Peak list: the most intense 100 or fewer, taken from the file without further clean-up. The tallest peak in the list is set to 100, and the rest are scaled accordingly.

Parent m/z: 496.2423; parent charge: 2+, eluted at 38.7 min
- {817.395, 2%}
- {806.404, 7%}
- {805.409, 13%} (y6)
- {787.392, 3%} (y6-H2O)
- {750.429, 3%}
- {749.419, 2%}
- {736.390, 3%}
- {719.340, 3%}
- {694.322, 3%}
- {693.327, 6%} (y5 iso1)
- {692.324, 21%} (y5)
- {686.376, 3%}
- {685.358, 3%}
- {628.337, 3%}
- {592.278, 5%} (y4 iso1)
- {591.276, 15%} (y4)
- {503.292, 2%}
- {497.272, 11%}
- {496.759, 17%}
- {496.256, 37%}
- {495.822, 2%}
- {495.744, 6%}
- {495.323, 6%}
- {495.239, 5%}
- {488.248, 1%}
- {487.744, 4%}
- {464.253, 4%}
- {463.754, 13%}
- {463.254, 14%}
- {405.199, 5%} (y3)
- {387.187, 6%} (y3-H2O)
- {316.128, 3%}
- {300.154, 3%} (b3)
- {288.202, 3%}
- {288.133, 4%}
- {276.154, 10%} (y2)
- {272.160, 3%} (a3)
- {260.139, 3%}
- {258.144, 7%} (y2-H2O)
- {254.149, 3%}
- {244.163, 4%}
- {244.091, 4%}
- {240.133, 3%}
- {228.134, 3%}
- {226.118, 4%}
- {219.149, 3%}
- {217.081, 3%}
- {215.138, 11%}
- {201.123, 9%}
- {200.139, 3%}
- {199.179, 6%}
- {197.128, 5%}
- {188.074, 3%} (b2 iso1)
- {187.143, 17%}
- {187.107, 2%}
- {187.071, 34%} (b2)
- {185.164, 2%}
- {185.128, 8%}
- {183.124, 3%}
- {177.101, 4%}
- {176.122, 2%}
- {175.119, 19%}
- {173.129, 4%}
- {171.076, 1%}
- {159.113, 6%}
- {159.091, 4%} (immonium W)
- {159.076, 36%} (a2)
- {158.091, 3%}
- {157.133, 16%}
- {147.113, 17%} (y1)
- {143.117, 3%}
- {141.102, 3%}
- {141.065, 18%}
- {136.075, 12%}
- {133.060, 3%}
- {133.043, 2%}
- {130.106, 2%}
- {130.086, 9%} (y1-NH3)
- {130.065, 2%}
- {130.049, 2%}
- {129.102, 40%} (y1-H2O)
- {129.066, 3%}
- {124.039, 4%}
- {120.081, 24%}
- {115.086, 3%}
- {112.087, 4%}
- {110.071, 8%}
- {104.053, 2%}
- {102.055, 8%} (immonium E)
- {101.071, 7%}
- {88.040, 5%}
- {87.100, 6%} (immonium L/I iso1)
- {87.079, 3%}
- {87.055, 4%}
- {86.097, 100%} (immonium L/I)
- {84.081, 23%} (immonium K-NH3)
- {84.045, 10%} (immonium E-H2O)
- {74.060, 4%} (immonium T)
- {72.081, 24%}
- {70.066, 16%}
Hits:
1. GELTWEEK 99%
Modified residues: none
Formula: C44H66N10O16
Precursor error: +4.3 ppm
Bonds covered: 6 of 7
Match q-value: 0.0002

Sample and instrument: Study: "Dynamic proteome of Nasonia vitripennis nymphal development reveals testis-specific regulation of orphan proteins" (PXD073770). The sample under study is from Nasonia vitripennis. The proteins were cleaved with trypsin. The instrument used was Q Exactive HF.